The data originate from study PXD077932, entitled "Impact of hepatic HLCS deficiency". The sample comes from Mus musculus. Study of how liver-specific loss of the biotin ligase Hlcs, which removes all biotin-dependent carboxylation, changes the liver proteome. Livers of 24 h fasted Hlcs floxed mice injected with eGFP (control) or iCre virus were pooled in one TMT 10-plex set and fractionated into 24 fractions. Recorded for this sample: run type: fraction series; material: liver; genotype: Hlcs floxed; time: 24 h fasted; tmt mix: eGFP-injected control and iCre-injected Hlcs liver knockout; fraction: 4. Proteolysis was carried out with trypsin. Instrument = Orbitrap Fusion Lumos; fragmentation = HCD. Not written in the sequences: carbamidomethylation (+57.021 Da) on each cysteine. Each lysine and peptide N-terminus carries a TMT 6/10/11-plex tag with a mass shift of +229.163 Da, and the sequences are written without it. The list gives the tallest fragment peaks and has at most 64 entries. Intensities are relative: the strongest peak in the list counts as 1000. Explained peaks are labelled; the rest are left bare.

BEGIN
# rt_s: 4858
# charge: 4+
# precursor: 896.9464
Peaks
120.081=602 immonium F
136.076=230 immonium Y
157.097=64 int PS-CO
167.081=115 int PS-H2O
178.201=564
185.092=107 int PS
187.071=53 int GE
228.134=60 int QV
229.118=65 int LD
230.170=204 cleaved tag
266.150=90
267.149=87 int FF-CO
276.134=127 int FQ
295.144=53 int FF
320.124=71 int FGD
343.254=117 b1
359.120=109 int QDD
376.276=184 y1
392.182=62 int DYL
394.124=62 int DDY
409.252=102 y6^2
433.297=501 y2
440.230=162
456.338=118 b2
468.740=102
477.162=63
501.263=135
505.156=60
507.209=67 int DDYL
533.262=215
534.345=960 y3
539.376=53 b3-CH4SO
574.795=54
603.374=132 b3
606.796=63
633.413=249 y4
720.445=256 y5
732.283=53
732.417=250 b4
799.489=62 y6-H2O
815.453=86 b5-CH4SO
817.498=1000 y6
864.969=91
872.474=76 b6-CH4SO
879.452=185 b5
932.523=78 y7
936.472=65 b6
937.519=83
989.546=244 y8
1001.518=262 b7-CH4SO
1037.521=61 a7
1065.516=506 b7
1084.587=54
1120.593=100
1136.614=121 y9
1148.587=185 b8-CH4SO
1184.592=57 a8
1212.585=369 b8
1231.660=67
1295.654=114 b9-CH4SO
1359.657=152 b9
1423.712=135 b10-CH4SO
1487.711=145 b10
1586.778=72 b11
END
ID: ILM[Oxidation]EM[Oxidation]GEFFQVQDDYLDLFGDPSVTGK
Conf.: near certain
Precursor mass error: +1.6 ppm | Explained intensity: 82% | Bond coverage: 20 of 26 | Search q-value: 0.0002 | Source protein: Farnesyl pyrophosphate synthase (Fdps, Q920E5) | Organism: Mus musculus | Precursor neutral mass: 3583.756 Da | Order taken from the database: Q12-L18